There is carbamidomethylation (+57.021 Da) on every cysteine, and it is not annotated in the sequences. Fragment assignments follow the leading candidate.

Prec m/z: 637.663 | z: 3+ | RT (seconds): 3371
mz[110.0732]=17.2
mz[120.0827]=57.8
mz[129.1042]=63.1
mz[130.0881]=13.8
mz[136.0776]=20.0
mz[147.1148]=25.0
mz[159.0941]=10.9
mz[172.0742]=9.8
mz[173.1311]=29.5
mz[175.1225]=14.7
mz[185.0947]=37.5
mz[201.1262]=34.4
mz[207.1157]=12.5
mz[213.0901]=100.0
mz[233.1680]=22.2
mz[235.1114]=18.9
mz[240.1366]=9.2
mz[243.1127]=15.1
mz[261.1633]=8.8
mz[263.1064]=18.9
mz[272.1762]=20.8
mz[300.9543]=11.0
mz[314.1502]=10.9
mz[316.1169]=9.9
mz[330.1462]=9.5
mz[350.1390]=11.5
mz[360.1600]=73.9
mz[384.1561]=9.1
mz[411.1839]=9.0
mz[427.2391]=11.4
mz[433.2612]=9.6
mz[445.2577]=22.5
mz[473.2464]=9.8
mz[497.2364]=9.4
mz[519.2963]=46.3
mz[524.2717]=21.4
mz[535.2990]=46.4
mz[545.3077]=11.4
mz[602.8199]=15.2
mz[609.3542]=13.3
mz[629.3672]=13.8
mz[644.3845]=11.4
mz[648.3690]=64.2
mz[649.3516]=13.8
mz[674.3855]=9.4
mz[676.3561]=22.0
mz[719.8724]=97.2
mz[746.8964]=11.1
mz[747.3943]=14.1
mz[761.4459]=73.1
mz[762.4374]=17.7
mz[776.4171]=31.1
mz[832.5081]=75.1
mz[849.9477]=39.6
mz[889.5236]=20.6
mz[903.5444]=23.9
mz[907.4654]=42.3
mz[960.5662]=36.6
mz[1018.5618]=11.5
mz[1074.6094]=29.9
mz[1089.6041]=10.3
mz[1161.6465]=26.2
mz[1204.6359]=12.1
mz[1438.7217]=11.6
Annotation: 175.12: y1, 519.30: y5, 889.52: y8, 1018.56: y9, 1089.60: y10, 545.31: y10^2, 1204.64: y11, 602.82: y11^2, 676.36: y12^2, 719.87: y13^2, 776.42: y14^2, 849.95: y15^2, 907.47: y16^2, 213.09: b2, 360.16: b3, 473.25: b4, 185.09: a2, 173.13: IS-CO internal, 201.13: IS internal, 207.12: SF-CO internal, 233.17: FI-CO internal, 235.11: SF internal, 261.16: FI internal, 263.11: DF internal, 316.12: DAE internal, 350.14: SFD internal, 120.08: Imm-F
Possible sequences:
- PDFISFDAEKLEGSLSR - 99%
Modified residues: none; Chemical formula: C85H131N21O29; Theoretical neutral mass: 1909.9422 Da; Intensity explained: 50%; Bond coverage: 11 of 16; Species: Carnobacterium divergens; Precursor neutral mass: 1909.967 Da

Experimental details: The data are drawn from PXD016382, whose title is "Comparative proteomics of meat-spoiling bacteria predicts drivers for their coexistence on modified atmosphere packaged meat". Sample details: material: bacterial cells; medium: meat simulation medium; time: exponential growth phase. Protease used: trypsin. Instrument: Q Exactive HF-X (fragmentation by HCD).